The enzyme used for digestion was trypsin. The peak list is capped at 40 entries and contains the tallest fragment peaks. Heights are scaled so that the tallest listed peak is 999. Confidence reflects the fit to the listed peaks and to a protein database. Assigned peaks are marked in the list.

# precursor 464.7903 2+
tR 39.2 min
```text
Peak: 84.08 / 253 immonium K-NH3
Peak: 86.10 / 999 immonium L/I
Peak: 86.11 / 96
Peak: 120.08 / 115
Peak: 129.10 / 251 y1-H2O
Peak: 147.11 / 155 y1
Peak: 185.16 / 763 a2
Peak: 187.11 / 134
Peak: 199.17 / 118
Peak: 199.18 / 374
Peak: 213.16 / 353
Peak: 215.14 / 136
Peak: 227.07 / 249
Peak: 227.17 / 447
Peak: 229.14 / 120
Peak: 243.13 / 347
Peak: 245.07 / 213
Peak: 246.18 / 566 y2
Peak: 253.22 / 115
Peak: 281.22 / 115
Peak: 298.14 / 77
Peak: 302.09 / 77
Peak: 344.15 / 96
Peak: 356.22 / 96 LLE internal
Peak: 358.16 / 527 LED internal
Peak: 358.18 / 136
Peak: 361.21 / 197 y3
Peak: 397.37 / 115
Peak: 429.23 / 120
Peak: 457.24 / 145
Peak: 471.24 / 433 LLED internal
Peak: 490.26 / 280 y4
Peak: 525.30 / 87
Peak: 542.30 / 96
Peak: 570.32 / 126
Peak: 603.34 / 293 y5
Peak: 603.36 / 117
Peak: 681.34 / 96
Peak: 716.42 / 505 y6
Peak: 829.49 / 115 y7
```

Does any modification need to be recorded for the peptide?
No, none.

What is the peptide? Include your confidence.
VLLLEDVK
P(correct): 0.99
Next best: none found

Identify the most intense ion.
Ion: immonium L/I. m/z: 86.10. Corresponds to the immonium ion of leucine or isoleucine.

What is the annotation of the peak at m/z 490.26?
You are looking at y4 at m/z 490.26, which corresponds to the last 4 residues (EDVK), charge 1+.

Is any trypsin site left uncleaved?
None.